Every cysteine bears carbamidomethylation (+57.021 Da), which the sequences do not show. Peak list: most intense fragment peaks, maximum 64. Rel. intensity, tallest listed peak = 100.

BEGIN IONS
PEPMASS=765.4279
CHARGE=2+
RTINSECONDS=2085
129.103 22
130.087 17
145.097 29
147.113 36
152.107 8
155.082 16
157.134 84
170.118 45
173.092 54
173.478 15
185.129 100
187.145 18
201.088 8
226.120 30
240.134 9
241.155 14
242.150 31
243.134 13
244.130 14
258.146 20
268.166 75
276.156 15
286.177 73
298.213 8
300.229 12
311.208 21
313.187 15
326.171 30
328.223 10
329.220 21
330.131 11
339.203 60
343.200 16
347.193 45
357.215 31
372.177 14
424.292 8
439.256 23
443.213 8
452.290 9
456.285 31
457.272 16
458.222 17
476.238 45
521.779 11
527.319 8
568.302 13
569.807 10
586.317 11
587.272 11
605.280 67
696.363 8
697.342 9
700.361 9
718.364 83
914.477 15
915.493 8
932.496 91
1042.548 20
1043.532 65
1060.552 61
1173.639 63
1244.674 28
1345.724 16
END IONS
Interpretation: LATALQK(+86.04)LEEAEK
Match confidence: 90%
Not ruled out: none in contention
PTMs: hydroxyisobutyrylation on K7
Molecular formula: C67H116N16O24
Share of listed intensity explained: 84%
Bond coverage: 11 of 12
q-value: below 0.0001
Measured neutral mass: 1528.841 Da
Order not fixed by the main ion series: L1-A2
Fragment annotation:
m/z 129.103: y(1)-H2O
m/z 130.087: y(1)-NH3
m/z 145.097: int AT-CO
m/z 147.113: y(1)
m/z 155.082: int AT-H2O
m/z 157.134: a(2)
m/z 173.092: int AT
m/z 185.129: b(2)
m/z 201.088: int EA
m/z 226.120: int ATA-H2O
m/z 242.150: int LQ
m/z 243.134: int LE
m/z 244.130: int ATA
m/z 258.146: y(2)-H2O
m/z 268.166: b(3)-H2O
m/z 276.156: y(2)
m/z 286.177: b(3)
m/z 300.229: int K(+86.04)L-CO
m/z 313.187: int ALQ
m/z 328.223: int K(+86.04)L
m/z 329.220: a(4)
m/z 330.131: int EEA
m/z 339.203: b(4)-H2O
m/z 343.200: int QK(+86.04)
m/z 347.193: y(3)
m/z 357.215: b(4)
m/z 372.177: int LEE
m/z 443.213: int LEEA
m/z 452.290: b(5)-H2O
m/z 456.285: int LQK(+86.04)
m/z 458.222: y(4)-H2O
m/z 476.238: y(4)
m/z 521.779: y(8)-H2O 2+
m/z 527.319: int ALQK(+86.04)
m/z 587.272: y(5)-H2O
m/z 605.280: y(5)
m/z 718.364: y(6)
m/z 914.477: y(7)-H2O
m/z 932.496: y(7)
m/z 1042.548: y(8)-H2O
m/z 1043.532: y(8)-NH3
m/z 1060.552: y(8)
m/z 1173.639: y(9)
m/z 1244.674: y(10)
m/z 1345.724: y(11)

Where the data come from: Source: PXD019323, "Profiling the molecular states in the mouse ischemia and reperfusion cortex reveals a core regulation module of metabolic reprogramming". Biological source: Mus musculus. The study examines how lactate accumulating during the ischemia stage of ischemic stroke affects brain injury through protein lysine lactylation. Label-free proteome and lactylproteome profiling compared mouse ischemic cortex from sham mice, mice after 6 h ischemia, and mice after 1.5 h ischemia plus 24 h reperfusion, with three replicates per group. Proteins were subjected to digestion with trypsin. Spectra from Q Exactive Plus, fragmentation method HCD.